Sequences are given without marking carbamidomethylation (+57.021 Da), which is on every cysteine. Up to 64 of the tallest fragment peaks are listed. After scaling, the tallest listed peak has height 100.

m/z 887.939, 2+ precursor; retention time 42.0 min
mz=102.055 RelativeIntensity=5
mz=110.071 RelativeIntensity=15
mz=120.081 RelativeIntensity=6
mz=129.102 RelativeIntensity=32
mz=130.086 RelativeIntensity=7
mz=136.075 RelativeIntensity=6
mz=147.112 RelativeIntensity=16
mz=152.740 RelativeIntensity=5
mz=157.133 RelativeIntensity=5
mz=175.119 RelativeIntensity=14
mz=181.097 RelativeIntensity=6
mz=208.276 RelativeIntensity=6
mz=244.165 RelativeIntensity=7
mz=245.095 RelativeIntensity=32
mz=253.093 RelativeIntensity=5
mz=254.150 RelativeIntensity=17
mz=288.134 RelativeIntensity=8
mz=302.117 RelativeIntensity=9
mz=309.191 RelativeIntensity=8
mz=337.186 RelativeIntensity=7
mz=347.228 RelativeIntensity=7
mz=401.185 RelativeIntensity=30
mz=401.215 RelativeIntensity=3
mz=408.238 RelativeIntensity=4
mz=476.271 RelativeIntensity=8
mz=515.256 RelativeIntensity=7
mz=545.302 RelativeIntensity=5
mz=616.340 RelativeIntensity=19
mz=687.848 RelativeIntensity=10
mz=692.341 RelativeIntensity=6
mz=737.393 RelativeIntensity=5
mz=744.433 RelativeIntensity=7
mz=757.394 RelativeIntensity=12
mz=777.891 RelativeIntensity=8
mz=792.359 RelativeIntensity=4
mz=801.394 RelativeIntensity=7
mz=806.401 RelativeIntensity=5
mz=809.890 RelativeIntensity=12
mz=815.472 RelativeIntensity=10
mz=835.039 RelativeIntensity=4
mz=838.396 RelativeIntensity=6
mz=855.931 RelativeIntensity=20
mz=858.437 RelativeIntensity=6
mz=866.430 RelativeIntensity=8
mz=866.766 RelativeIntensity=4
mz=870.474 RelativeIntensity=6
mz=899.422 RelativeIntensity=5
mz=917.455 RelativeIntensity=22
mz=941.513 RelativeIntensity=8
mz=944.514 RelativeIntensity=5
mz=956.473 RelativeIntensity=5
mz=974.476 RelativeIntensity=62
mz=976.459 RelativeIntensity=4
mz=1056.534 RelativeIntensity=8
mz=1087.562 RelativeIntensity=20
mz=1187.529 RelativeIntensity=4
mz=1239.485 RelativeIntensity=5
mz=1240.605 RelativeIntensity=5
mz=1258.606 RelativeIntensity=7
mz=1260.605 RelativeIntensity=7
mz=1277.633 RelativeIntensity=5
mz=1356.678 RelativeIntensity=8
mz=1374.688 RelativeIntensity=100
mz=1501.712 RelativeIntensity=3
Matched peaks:
147.112  y1 +K
347.228  y3 +SI
476.271  y4 +E
692.341  y6 +TD
917.455  y8 +PQ
974.476  y9 +G
1087.562  y10 +L
1277.633  y11 +W[+3.9949]
1374.688  y12 +P
687.848  y12²⁺
809.890  y14²⁺ +PM[+15.9949]
838.396  y15²⁺ +G
254.150  b3 +VGP
401.185  b4 +M[+15.9949]
801.394  b7 +PW[+3.9949]L
130.086  y1-NH3
956.473  y9-H2O
1260.605  y11-NH3
1356.678  y12-H2O
777.891  y14-CH4SO²⁺
806.401  y15-CH4SO²⁺
337.186  b4-CH4SO
737.393  b7-CH4SO
129.102  a2
855.931  parent-CH4SO²⁺
245.095  internal PM[+15.9949]
288.134  internal PW[+3.9949]
302.117  internal GPM[+15.9949]
401.215  internal PW[+3.9949]L
102.055  immonium E
Best candidate: VGPM[+15.9949]PW[+3.9949]LGPQTDESIK [0.90]
Elemental formula: C78H123N19O26S
Monoisotopic mass: 1773.8607 Da
Matched intensity: 68%
Organism: Homo sapiens
Precursor neutral mass: 1773.863 Da
Stretches of unproven order: P9-Q10, T11-D12, S14-I15

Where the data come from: Sample species: Homo sapiens. Recorded for this sample: material: right atrium biopsy; clinical group: mitral valve regurgitation; fraction: 1. The protein sample was treated with trypsin for digestion. Run on Q Exactive, fragmented with HCD.